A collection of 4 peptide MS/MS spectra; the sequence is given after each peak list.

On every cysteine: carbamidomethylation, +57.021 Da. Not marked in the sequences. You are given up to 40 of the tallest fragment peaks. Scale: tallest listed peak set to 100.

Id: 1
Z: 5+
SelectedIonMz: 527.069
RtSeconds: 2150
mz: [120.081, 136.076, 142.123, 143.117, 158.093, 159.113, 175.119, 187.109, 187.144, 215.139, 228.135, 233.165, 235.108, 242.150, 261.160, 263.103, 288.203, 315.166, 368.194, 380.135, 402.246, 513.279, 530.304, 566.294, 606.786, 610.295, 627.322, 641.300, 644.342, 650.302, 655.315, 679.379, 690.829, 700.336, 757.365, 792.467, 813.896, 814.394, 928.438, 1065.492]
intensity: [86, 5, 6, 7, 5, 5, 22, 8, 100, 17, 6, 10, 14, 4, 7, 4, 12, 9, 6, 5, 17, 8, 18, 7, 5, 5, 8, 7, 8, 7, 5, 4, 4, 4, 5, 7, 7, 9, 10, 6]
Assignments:
120.081 F immonium
158.093 y_1-17
159.113 internal SV-28
175.119 y_1
187.109 internal SV
187.144 a_2
215.139 b_2
228.135 internal NI
235.108 internal FS
263.103 internal DF
288.203 y_2
402.246 y_3
513.279 y_4-17
530.304 y_4
627.322 y_5-17
644.342 y_5
757.365 b_13^2
Assignment: TILDDLRAEDHFSVIDFNQNIR [90%]
Modifications: none | Bond coverage: 7 of 21 | Order taken from the database: T1-I2, L3-S13, V14-F17

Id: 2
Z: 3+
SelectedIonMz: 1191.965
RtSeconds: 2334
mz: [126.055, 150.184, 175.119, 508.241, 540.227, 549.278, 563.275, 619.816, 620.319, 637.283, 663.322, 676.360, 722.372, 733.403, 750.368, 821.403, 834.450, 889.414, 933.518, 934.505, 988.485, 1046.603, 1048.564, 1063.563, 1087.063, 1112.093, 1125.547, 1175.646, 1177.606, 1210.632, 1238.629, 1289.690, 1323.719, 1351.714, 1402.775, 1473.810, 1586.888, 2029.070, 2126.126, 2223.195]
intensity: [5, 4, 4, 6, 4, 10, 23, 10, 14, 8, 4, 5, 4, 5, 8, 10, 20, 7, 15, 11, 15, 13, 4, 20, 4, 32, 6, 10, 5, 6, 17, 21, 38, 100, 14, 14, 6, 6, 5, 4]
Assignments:
175.119 y_1
508.241 internal PPPSE
540.227 internal PPSEE
563.275 b_10^2
619.816 b_11^2
620.319 y_5
637.283 internal PPPSEE
663.322 b_6
676.360 b_12^2
733.403 y_6
834.450 y_7
889.414 b_8
933.518 y_8
988.485 b_9
1046.603 y_9
1063.563 y_19^2
1112.093 y_20^2
1125.547 b_10
1175.646 y_10
1210.632 a_11
1238.629 b_11
1289.690 y_11
1323.719 a_12
1351.714 b_12
1402.775 y_12
1473.810 y_13
1586.888 y_14
2029.070 y_18
2126.126 y_19
Assignment: SGNTFRPEVHLLPPPSEELALNELVTLTCLAR [99%]
Modifications: only the fixed ones | Bond coverage: 19 of 31 | Order taken from the database: S1-R6, P7-E8, P15-E18, T28-A31

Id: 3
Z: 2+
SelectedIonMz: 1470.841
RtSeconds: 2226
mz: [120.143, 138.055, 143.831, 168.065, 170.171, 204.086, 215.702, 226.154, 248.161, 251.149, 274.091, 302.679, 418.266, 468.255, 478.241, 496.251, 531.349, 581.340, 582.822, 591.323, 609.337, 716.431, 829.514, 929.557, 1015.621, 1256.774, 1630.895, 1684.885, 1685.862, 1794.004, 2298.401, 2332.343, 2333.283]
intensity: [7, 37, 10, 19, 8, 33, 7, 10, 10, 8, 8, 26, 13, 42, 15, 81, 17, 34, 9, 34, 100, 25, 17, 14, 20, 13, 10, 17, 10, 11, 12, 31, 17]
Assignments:
226.154 internal PK
248.161 y_2
251.149 internal LH
418.266 y_4
468.255 a_5
478.241 b_5-18
496.251 b_5
531.349 y_5
581.340 a_6
591.323 b_6-18
609.337 b_6
716.431 y_7
829.514 y_8
929.557 b_9-18
1015.621 y_10
1684.885 b_16
1794.004 y_17
2332.343 y_22
Assignment: SASLHLPKLSITGTYDLKSVLGQLGITK [90%]
Modifications: none | Bond coverage: 10 of 27 | Order taken from the database: S1-H5, P7-I11, T12-D16, L17-K18, S19-V20, G22-Q23, G25-I26, T27-K28

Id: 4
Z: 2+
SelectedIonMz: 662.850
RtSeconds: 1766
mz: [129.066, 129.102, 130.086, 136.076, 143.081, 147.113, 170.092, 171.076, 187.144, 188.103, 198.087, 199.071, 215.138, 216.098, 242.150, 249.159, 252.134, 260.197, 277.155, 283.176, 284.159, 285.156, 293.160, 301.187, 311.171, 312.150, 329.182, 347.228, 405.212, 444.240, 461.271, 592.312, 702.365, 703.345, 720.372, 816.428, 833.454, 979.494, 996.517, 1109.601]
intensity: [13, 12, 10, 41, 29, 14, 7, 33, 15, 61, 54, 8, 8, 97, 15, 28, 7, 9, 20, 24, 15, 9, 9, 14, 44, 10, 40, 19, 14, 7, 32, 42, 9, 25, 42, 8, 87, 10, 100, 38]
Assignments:
129.102 y_1-18
130.086 y_1-17
136.076 Y immonium
147.113 y_1
187.144 internal TL-28
188.103 a_2
198.087 b_2-18
199.071 b_2-17
215.138 internal TL
216.098 b_2
242.150 internal LQ
249.159 internal LY-28
260.197 y_2
277.155 internal LY
301.187 a_3
311.171 b_3-18
329.182 b_3
347.228 y_3
405.212 internal YLQ
444.240 y_4-17
461.271 y_4
592.312 y_5
702.365 y_6-18
703.345 y_6-17
720.372 y_6
816.428 y_7-17
833.454 y_7
979.494 y_8-17
996.517 y_8
1109.601 y_9
Assignment: NTLYLQMNSLK [99%]
Modifications: none | Bond coverage: 9 of 10 | Order taken from the database: N1-T2

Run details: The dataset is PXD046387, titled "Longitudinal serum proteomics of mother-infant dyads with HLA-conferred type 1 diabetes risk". Sample organism: Homo sapiens. The protease here was trypsin. The measurements used Q Exactive HF as the mass spectrometer and HCD for fragmentation.